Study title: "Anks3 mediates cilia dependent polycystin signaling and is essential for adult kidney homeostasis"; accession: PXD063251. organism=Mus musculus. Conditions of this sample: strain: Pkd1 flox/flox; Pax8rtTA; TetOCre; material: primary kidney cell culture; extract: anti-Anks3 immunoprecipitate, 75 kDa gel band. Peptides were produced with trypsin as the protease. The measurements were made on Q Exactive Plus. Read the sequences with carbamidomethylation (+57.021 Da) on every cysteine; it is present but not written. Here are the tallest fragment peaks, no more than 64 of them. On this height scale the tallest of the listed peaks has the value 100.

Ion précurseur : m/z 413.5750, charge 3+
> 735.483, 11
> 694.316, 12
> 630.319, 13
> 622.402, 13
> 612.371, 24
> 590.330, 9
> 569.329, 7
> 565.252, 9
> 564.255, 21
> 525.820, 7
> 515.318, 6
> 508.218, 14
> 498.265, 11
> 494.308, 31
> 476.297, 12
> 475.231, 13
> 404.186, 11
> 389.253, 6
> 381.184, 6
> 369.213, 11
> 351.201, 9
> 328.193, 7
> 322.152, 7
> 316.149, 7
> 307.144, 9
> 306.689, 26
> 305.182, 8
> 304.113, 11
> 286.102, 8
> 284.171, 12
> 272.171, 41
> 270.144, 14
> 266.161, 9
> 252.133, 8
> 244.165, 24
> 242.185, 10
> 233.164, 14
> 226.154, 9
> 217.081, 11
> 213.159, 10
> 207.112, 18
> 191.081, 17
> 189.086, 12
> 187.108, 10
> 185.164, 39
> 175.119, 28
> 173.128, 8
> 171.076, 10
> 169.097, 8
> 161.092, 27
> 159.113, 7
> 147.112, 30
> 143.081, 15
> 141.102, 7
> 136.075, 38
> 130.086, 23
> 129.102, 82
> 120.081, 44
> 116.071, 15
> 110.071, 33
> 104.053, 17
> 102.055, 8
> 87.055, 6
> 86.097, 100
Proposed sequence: TSTDVLKPLHK
Chance of being right: 98%
Mods: none; Molecular formula: C55H95N15O17; Calculated mass: 1237.7030 Da; Precursor mass error: +0.1 ppm; Matched intensity: 40%; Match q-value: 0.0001; Protein match: NEDD4-binding protein 2-like 2 (N4bp2l2, Q8JZS6); Neutral mass: 1237.703 Da
Matched peaks:
> 735.483, 11 <y6>
> 694.316, 12 <?>
> 630.319, 13 <?>
> 622.402, 13 <y5>
> 612.371, 24 <?>
> 590.330, 9 <?>
> 569.329, 7 <y10^2+>
> 565.252, 9 <?>
> 564.255, 21 <?>
> 525.820, 7 <y9^2+>
> 515.318, 6 <?>
> 508.218, 14 <?>
> 498.265, 11 <?>
> 494.308, 31 <y4>
> 476.297, 12 <y4-H2O>
> 475.231, 13 <?>
> 404.186, 11 <?>
> 389.253, 6 <?>
> 381.184, 6 <?>
> 369.213, 11 <?>
> 351.201, 9 <?>
> 328.193, 7 <?>
> 322.152, 7 <?>
> 316.149, 7 <int TDV>
> 307.144, 9 <?>
> 306.689, 26 <?>
> 305.182, 8 <?>
> 304.113, 11 <int STD>
> 286.102, 8 <int STD-H2O>
> 284.171, 12 <y2>
> 272.171, 41 <?>
> 270.144, 14 <?>
> 266.161, 9 <y2-H2O>
> 252.133, 8 <?>
> 244.165, 24 <?>
> 242.185, 10 <?>
> 233.164, 14 <?>
> 226.154, 9 <?>
> 217.081, 11 <?>
> 213.159, 10 <?>
> 207.112, 18 <?>
> 191.081, 17 <?>
> 189.086, 12 <b2>
> 187.108, 10 <?>
> 185.164, 39 <?>
> 175.119, 28 <?>
> 173.128, 8 <?>
> 171.076, 10 <b2-H2O>
> 169.097, 8 <?>
> 161.092, 27 <a2>
> 159.113, 7 <?>
> 147.112, 30 <y1>
> 143.081, 15 <?>
> 141.102, 7 <?>
> 136.075, 38 <?>
> 130.086, 23 <y1-NH3>
> 129.102, 82 <y1-H2O>
> 120.081, 44 <?>
> 116.071, 15 <?>
> 110.071, 33 <imm(H)>
> 104.053, 17 <?>
> 102.055, 8 <?>
> 87.055, 6 <?>
> 86.097, 100 <imm(L/I)>